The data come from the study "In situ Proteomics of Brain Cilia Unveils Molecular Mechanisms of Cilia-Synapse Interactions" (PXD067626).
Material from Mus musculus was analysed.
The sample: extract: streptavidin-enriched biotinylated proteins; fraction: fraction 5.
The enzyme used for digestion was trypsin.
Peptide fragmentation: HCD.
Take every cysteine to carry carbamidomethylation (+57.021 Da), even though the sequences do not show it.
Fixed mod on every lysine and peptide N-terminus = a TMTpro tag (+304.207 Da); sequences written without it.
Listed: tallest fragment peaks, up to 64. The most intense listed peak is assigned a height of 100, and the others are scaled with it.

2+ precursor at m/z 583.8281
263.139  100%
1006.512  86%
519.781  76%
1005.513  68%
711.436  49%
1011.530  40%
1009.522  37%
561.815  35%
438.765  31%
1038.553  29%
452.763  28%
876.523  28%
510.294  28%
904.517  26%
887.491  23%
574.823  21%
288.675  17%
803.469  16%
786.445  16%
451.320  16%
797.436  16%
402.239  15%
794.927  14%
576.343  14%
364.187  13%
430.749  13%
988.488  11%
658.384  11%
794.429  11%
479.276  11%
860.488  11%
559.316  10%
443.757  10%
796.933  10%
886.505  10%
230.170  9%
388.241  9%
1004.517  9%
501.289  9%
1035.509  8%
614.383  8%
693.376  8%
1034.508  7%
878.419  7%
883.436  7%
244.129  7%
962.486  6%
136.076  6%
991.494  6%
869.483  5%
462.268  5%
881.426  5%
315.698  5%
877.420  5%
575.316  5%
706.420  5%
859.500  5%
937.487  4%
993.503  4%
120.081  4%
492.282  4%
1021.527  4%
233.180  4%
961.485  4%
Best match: RDVQTPF
Assignment confidence: probable, 85%
Lower-ranked matches: something else (outside chance, 15%)
Chemical formula: C46[13C]7H84N12[15N]2O15
Calculated monoisotopic mass: 1165.6416 Da
Error: +0.0 ppm
Share of listed intensity explained: 32%
Residues whose order the peaks leave open: R1-D2, V3-Q4
Ion assignments: y2 at 263.14, b5^2+ at 452.76, a5 at 876.52, b5 at 904.52, b5-17 at 887.49, parent-18^2+ at 574.82, b4 at 803.47, b4-17 at 786.45, b4^2+ at 402.24, b2 at 576.34, y3 at 364.19, b3-17 at 658.38, b2-17 at 559.32, b5-18^2+ at 443.76, b5-18 at 886.51, b6^2+ at 501.29, parent-17^2+ at 575.32, immonium F at 120.08, b6-18^2+ at 492.28